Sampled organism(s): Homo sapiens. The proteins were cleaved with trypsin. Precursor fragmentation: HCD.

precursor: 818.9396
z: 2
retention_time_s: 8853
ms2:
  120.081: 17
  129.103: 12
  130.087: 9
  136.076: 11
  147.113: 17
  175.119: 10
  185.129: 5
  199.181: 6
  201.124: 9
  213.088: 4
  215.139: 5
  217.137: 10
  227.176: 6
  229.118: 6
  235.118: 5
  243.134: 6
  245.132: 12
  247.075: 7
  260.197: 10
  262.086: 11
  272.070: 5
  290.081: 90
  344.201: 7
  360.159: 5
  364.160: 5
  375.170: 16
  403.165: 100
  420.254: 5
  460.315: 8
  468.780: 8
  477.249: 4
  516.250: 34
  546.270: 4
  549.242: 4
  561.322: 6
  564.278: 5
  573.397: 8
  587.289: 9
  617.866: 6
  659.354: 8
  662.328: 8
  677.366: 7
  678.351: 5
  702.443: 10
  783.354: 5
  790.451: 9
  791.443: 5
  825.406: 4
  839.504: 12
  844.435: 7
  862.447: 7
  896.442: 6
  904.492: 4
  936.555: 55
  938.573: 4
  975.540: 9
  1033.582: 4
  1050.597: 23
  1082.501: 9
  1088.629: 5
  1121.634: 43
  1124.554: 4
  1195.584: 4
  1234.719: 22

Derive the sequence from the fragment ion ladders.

Precursor record: m/z 818.9396 | charge 2+ | neutral mass 1635.865 Da.

From the C-terminus, the y series, with water plus one proton (19.018) as its origin:
y1 147.113: +128.095 = K
y2 260.197: +113.084 = L/I
y4 460.315: +200.118 = tentatively L/I + S, or T + V, order unknown
y5 573.397: +113.082 = L/I
y6 702.443: +129.046 = E
y7 839.504: +137.061 = H
y8 936.555: +97.051 = P
y9 1050.597: +114.042 = N
y10 1121.634: +71.037 = A
y11 1234.719: +113.085 = L/I
Going from the last y ion to the whole peptide (MH+): 402.15 = an open gap

b series from the N-terminal end, starting value H+ (1.007):
b2 290.081: +289.074 = tentatively C(+57.02) + E, order unknown
b3 403.165: +113.084 = L/I
b4 516.250: +113.085 = L/I
b5 587.289: +71.039 = A

What the steps support is <289.074>LLANPHEL<200.118>LK; they leave the rest open. Any L could be I.

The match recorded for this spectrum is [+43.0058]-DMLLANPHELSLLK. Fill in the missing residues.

- [+43.0058]-DM: calculated 289.073, observed 289.074
- SL: calculated 200.116, observed 200.118
Calculated mass 1635.865 Da; observed 1635.865 Da.

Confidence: very high
Marked peaks:
mz,ion
147.113,y1
260.197,y2
460.315,y4
573.397,y5
702.443,y6
839.504,y7
420.254,y7²⁺
936.555,y8
468.780,y8²⁺
1050.597,y9
1121.634,y10
561.322,y10²⁺
1234.719,y11
617.866,y11²⁺
290.081,b2
403.165,b3
516.250,b4
587.289,b5
129.103,y1-H2O
130.087,y1-NH3
272.070,b2-H2O
262.086,a2
375.170,a3
185.129,internal LA
199.181,internal LL-CO
201.124,internal LS
215.139,internal EL-CO
217.137,internal ML-CO
227.176,internal LL
235.118,internal PH
243.134,internal EL
245.132,internal ML
364.160,internal PHE
477.249,internal PHEL
564.278,internal PHELS
677.366,internal PHELSL